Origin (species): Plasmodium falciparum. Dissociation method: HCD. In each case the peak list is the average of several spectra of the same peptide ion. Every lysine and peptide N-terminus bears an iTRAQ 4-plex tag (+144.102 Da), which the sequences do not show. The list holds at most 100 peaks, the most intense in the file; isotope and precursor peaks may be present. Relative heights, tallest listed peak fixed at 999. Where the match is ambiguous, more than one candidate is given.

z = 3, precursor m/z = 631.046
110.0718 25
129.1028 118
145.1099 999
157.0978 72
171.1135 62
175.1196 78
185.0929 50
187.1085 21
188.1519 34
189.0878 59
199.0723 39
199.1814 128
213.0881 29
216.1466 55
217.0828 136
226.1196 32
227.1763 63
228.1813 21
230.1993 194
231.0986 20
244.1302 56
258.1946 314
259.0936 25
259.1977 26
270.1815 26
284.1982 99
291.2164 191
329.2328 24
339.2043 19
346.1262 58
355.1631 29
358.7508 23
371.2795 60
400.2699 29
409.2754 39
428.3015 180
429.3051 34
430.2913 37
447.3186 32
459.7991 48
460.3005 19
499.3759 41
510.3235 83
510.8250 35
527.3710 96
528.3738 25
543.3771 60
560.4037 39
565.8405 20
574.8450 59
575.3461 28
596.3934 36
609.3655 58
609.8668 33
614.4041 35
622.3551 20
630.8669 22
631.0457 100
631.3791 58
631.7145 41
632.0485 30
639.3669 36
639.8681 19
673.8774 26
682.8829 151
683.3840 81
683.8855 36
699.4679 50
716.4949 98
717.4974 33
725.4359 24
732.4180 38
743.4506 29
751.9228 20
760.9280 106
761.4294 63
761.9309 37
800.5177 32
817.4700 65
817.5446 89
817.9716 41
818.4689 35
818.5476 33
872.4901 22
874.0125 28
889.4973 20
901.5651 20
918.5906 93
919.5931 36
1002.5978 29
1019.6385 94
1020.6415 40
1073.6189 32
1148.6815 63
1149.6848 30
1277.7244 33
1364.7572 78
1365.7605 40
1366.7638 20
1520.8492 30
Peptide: LIRSEEEIVDKK
Match confidence: high, 99%
Modified residues: only the fixed ones
Explained peaks:
  145.1099 intact tag
  230.1993 a1
  258.1946 b1
  259.1977 b1 isotope
  291.2164 y1
  346.1262 int. SEE
  371.2795 b2
  510.3235 y6 2+
  510.8250 y6 2+ isotope
  565.8405 y7-H2O 2+
  574.8450 y7 2+
  575.3461 y7 2+ isotope
  631.0457 precursor 3+
  631.3791 precursor 3+ isotope
  631.7145 precursor 3+ 2nd isotope
  632.0485 precursor 3+ 3rd isotope
  639.3669 y8 2+
  639.8681 y8 2+ isotope
  673.8774 y9-H2O 2+
  682.8829 y9 2+
  683.3840 y9 2+ isotope
  683.8855 y9 2+ 2nd isotope
  743.4506 b5
  751.9228 y10-H2O 2+
  760.9280 y10 2+
  761.4294 y10 2+ isotope
  761.9309 y10 2+ 2nd isotope
  817.4700 y11 2+
  817.9716 y11 2+ isotope
  818.4689 y11 2+ 2nd isotope
  1019.6385 y6
  1020.6415 y6 isotope
  1148.6815 y7
  1149.6848 y7 isotope
  1277.7244 y8
  1364.7572 y9
  1365.7605 y9 isotope
  1366.7638 y9 2nd isotope
  1520.8492 y10